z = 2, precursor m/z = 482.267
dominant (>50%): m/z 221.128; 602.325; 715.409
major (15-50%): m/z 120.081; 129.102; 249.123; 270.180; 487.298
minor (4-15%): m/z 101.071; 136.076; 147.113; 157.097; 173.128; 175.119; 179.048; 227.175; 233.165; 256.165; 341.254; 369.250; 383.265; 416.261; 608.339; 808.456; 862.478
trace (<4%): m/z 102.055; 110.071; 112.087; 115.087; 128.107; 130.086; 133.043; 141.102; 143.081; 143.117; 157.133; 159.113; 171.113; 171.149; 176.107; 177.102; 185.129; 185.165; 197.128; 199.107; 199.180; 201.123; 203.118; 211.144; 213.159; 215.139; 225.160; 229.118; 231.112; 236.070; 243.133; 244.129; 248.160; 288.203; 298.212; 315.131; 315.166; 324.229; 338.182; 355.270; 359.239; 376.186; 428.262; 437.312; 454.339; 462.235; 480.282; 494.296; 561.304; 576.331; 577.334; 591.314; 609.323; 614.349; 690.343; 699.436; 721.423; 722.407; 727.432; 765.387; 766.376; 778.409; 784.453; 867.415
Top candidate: TFIDAGALR [0.99]
Elemental formula: C43H70N12O13
Monoisotopic mass: 962.5185 Da
Order taken from the database: none
Peak annotations: {"112.087": "Imm-R-NH3", "120.081": "Imm-F", "157.133": "internal AL-CO", "175.119": "y1", "185.129": "internal AL", "201.123": "internal ID-CO", "221.128": "a2", "229.118": "internal ID", "231.112": "b2-H2O", "249.123": "b2", "288.203": "y2", "315.131": "internal DAGA", "359.239": "y3", "376.186": "internal FID", "416.261": "y4", "487.298": "y5", "602.325": "y6", "715.409": "y7", "862.478": "y8"}

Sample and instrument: Sample source (organism): Nicotiana benthamiana. Experimental condition: material: leaf nuclear fractions and isolated Cajal bodies; extract: fluorescence-activated sorted nuclei and particles, crosslink reversed; method: label-free, Orbitrap Exploris 480, top20 HCD; pooled peak list. Peptides were generated by digestion with trypsin. Multiply charged fragments may be listed at their singly charged m/z, since the data were charge-deconvoluted.